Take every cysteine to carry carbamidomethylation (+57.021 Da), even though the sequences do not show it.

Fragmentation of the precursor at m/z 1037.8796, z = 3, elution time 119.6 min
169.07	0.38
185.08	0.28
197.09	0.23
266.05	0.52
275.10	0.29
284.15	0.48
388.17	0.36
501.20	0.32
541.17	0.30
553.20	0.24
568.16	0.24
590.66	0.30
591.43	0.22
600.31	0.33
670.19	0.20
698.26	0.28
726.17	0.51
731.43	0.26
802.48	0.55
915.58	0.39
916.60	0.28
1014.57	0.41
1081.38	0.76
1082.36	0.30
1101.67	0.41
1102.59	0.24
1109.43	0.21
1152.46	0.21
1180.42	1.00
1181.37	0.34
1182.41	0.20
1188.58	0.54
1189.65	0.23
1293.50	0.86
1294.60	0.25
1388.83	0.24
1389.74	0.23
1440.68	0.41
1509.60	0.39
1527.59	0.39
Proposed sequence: ALCEDHPSGNVIFSPVSLSSVLAMVLLGAK
Est. probability: 0.99
Close rivals: none in contention
Modified residues: only the fixed ones; Calculated mass: 3110.6144 Da; Intensity explained: 78%; Bond coverage: 17 of 29; Precursor neutral mass: 3110.617 Da
Labelled peaks:
275.10: y3
388.17: y4
501.20: y5
600.31: y6
731.43: y7
802.48: y8
915.58: y9
1014.57: y10
1188.58: y12
1388.83: y14
185.08: b2
726.17: b6
1081.38: b10
541.17: b10 2+
1180.42: b11
590.66: b11 2+
1293.50: b12
1440.68: b13
1527.59: b14
1509.60: b14-H2O
698.26: a6
1152.46: a11
1101.67: y11 or y22 2+
916.60: y9 iso1
1082.36: b10 iso1
1181.37: b11 iso1
1189.65: y12 iso1
1294.60: b12 iso1
1389.74: y14 iso1

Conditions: Protein cleavage by trypsin. Frag. method: HCD. Expect fragment mass errors of up to 0.5 m/z.